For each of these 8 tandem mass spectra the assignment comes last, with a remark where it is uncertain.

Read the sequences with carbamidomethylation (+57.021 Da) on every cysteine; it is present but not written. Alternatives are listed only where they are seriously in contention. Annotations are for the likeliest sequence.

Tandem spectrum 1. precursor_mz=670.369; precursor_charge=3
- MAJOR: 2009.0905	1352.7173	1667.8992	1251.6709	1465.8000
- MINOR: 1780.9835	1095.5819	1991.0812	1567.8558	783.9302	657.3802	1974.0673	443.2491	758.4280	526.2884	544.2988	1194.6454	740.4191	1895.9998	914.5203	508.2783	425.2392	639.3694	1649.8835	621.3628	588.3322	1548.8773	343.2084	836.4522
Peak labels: 1095.5819 is y8 | 1194.6454 is y9 | 1251.6709 is y10 | 1352.7173 is y11 | 1465.8000 is y12 | 783.9302 is y13(2+) | 1667.8992 is y14 | 1780.9835 is y15 | 1895.9998 is y16 | 443.2491 is b4 | 544.2988 is b5 | 657.3802 is b6 | 758.4280 is b7 | 914.5203 is b9 | 1649.8835 is y14-H2O | 425.2392 is b4-H2O | 526.2884 is b5-H2O | 639.3694 is b6-H2O | 740.4191 is b7-H2O | 2009.0905 is prec
Top candidate: LDITTLTGVPEEHIK(+86.04)TR [85%]
Calculated mass: 2008.0841 Da; Measured neutral mass: 2008.085 Da

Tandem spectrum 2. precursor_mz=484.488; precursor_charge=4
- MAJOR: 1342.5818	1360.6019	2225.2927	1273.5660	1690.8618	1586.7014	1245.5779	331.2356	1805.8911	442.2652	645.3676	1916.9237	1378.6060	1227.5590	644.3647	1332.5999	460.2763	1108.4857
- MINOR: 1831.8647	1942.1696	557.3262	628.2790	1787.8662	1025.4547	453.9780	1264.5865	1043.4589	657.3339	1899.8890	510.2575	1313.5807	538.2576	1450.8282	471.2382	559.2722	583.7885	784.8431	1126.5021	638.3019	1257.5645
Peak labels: 331.2356 is y3 | 460.2763 is y4 | 557.3262 is y5 | 644.3647 is y6 | 657.3339 is y11(2+) | 1690.8618 is y13 | 1805.8911 is y14 | 1043.4589 is b7 | 1378.6060 is b10 | 442.2652 is y4-H2O | 1787.8662 is y14-H2O | 1025.4547 is b7-H2O | 1126.5021 is b8-H2O | 1273.5660 is b9-H2O | 1360.6019 is b10-H2O | 1586.7014 is b12-H2O
Top candidate: EDYK(+86.04)FHHTFSPEIAK [85%]
Calculated mass: 1933.9210 Da; Measured neutral mass: 1933.923 Da

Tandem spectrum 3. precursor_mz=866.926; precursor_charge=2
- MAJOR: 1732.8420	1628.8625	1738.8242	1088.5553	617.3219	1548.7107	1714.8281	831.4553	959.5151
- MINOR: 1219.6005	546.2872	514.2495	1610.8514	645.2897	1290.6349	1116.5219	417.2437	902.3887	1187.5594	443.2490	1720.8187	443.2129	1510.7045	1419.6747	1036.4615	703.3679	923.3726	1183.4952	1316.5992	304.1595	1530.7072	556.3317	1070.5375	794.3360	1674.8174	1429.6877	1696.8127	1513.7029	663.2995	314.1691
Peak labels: 304.1595 is y2 | 417.2437 is y3 | 546.2872 is y4 | 617.3219 is y5 | 831.4553 is y6 | 959.5151 is y7 | 1088.5553 is y8 | 1219.6005 is y9 | 1290.6349 is y10 | 1419.6747 is y11 | 1548.7107 is y12 | 314.1691 is b3 | 443.2129 is b4 | 514.2495 is b5 | 645.2897 is b6 | 902.3887 is b8 | 1116.5219 is b9 | 1187.5594 is b10 | 1316.5992 is b11 | 1429.6877 is b12 | 1070.5375 is y8-H2O | 1530.7072 is y12-H2O | 1732.8420 is prec
Top candidate: ALEEAMEQK(+86.04)AELER [90%]
Calculated mass: 1731.8349 Da; Measured neutral mass: 1731.837 Da

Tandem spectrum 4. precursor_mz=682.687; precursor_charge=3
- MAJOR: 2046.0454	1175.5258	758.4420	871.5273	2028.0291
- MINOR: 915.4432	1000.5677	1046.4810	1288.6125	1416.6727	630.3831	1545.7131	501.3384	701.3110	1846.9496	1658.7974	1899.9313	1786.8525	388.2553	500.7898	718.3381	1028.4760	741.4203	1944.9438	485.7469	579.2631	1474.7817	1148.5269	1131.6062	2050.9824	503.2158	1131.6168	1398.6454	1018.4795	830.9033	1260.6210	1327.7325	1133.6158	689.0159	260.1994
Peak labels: 260.1994 is y2 | 388.2553 is y3 | 501.3384 is y4 | 630.3831 is y5 | 758.4420 is y6 | 871.5273 is y7 | 1000.5677 is y8 | 500.7898 is y8(2+) | 1131.6062 is y9 | 1474.7817 is y11 | 1846.9496 is y14 | 701.3110 is b6 | 915.4432 is b7 | 1046.4810 is b8 | 1175.5258 is b9 | 1288.6125 is b10 | 1416.6727 is b11 | 1545.7131 is b12 | 1658.7974 is b13 | 1786.8525 is b14 | 1899.9313 is b15 | 741.4203 is y6-NH3 | 1327.7325 is y10-H2O | 1028.4760 is b8-H2O | 579.2631 is b9-H2O(2+) | 1260.6210 is a10 | 2046.0454 is prec
Top candidate: AQKDEEK(+86.04)MEIQEIQLK [90%]
Calculated mass: 2045.0351 Da; Measured neutral mass: 2045.039 Da

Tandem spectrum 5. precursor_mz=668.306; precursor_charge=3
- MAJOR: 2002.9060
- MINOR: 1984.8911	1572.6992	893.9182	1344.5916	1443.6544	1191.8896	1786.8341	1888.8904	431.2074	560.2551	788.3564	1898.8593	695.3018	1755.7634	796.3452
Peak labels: 695.3018 is y6 | 796.3452 is y7 | 1344.5916 is y11 | 1443.6544 is y12 | 1572.6992 is y13 | 1786.8341 is y14 | 893.9182 is y14(2+) | 431.2074 is b3 | 560.2551 is b4 | 1755.7634 is b14 | 2002.9060 is prec
Top candidate: DTK(+86.04)EVYTHFTCATDTK [40%]
Measured neutral mass: 2001.896 Da

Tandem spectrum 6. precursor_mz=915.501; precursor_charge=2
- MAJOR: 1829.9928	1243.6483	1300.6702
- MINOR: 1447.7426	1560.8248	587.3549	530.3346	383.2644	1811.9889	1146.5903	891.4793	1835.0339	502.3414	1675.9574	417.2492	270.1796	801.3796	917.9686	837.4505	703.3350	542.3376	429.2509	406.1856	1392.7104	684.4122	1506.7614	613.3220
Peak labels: 406.1856 is y3 | 891.4793 is y7 | 1146.5903 is y10 | 1243.6483 is y11 | 1300.6702 is y12 | 1447.7426 is y13 | 1560.8248 is y14 | 837.4505 is y15(2+) | 270.1796 is b3 | 383.2644 is b4 | 530.3346 is b5 | 587.3549 is b6 | 684.4122 is b7 | 613.3220 is y11-H2O(2+) | 502.3414 is a5 | 1829.9928 is prec
Top candidate: GVLLFGPPGTGK(+86.04)TLCAR [85%]
Calculated mass: 1828.9869 Da; Measured neutral mass: 1828.987 Da

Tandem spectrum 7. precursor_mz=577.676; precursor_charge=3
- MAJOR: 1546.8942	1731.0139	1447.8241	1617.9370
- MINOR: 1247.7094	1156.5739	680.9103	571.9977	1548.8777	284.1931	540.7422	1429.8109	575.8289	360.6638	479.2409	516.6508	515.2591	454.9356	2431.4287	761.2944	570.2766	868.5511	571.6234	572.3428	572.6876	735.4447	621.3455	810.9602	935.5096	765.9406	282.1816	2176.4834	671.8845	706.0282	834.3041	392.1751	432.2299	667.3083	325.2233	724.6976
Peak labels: 621.3455 is y5 | 1247.7094 is y10 | 1447.8241 is y12 | 1546.8942 is y13 | 1617.9370 is y14 | 284.1931 is b3 | 868.5511 is b8 | 680.9103 is b12(2+) | 1429.8109 is y12-H2O | 571.9977 is prec-NH3(3+) | 1731.0139 is prec
Top candidate: IAVSIVK(+86.04)ALEHLHSK [75%]
Measured neutral mass: 1730.006 Da

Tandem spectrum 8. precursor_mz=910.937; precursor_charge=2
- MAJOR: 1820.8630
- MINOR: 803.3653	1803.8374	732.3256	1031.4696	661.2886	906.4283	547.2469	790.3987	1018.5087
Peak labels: 547.2469 is y4 | 661.2886 is y5 | 732.3256 is y6 | 803.3653 is y7 | 1031.4696 is y9 | 790.3987 is b6 | 1018.5087 is b8 | 1820.8630 is prec
Top candidate: IGFEEK(+86.04)DIAANEENR [35%]
Measured neutral mass: 1819.859 Da

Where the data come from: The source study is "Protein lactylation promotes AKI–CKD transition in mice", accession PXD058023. The sample material stems from Mus musculus. enzyme=trypsin. Instrument | timsTOF Pro. Where isotope peaks gave a fragment's charge, it was converted to its singly charged m/z.